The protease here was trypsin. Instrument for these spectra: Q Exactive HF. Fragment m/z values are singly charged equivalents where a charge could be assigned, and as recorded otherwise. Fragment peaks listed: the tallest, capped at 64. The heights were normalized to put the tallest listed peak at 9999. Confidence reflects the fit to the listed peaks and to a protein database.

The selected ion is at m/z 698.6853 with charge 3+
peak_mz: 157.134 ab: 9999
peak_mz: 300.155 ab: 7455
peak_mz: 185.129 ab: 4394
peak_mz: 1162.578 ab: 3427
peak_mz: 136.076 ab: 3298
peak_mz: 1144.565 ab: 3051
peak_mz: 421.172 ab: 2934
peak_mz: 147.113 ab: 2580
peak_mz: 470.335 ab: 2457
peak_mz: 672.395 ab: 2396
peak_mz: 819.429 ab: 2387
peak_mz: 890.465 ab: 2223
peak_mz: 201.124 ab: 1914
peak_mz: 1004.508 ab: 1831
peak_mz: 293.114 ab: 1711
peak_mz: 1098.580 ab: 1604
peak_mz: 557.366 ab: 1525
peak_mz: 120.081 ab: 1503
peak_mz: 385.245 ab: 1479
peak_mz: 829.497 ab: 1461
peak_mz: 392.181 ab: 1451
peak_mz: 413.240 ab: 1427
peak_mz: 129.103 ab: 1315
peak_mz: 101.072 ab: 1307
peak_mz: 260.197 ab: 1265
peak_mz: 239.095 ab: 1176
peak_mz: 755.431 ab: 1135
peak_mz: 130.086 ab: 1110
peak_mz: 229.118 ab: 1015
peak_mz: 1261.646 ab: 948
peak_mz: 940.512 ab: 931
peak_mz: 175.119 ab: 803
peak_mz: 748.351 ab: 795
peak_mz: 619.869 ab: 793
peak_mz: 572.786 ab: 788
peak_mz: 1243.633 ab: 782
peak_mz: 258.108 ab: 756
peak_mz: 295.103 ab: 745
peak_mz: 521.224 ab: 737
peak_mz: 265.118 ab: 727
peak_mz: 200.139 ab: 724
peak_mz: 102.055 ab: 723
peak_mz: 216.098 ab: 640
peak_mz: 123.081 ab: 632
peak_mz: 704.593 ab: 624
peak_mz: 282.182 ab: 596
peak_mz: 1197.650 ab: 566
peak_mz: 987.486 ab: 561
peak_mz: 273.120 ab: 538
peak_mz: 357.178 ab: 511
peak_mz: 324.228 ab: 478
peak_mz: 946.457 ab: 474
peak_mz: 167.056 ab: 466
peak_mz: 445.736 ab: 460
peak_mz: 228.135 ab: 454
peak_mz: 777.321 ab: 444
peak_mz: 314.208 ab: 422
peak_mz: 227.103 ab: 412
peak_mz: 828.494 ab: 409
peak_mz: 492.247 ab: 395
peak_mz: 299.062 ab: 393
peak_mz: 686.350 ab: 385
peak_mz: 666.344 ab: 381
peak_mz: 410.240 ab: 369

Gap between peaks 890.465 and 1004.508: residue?
The distance between the peaks is 114.043, which fits the residue mass of asparagine (N), 114.043.

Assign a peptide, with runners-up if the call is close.
AIDIYEQVGTNAM(+15.99)DSPLLK
Conf.: 99%

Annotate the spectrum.
157.134 (a2); 300.155 (b3); 185.129 (b2); 1162.578 (y11); 136.076 (Imm-Y); 1144.565 (y11-H2O); 421.172 (internal YEQ); 147.113 (y1); 470.335 (y4); 672.395 (y6); 819.429 (y7); 890.465 (y8); 201.124 (internal ID-CO); 1004.508 (y9); 293.114 (internal YE); 1098.580 (y11-CH4SO); 557.366 (y5); 385.245 (a4); 392.181 (internal DIY); 413.240 (b4); 129.103 (y1-H2O); 101.072 (Imm-Q); 260.197 (y2); 755.431 (y7-CH4SO); 130.086 (y1-NH3); 229.118 (internal ID); 1261.646 (y12); 940.512 (y9-CH4SO); 572.786 (y11-H2O(2+)); 1243.633 (y12-H2O); 258.108 (internal EQ); 521.224 (internal DIYE); 265.118 (internal YE-CO); 200.139 (internal QV-CO); 102.055 (Imm-E); 216.098 (internal TN); 1197.650 (y12-CH4SO); 987.486 (y9-NH3); 273.120 (internal GTN); 357.178 (internal EQV); 324.228 (internal PLL); 946.457 (y17-H2O(2+)); 445.736 (y8(2+)); 228.135 (internal QV); 686.350 (y13-H2O(2+))

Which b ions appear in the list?
b2, b3 and b4.

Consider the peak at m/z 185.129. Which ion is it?
For m/z 185.129, the assignment is b2: the first 2 residues (AI), charge 1+.

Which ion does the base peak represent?
The signal at m/z 157.134 is annotated a2: the first 2 residues (AI), charge 1+, minus CO.

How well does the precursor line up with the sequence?
The error is -0.5 ppm relative to the theoretical m/z of 698.6856.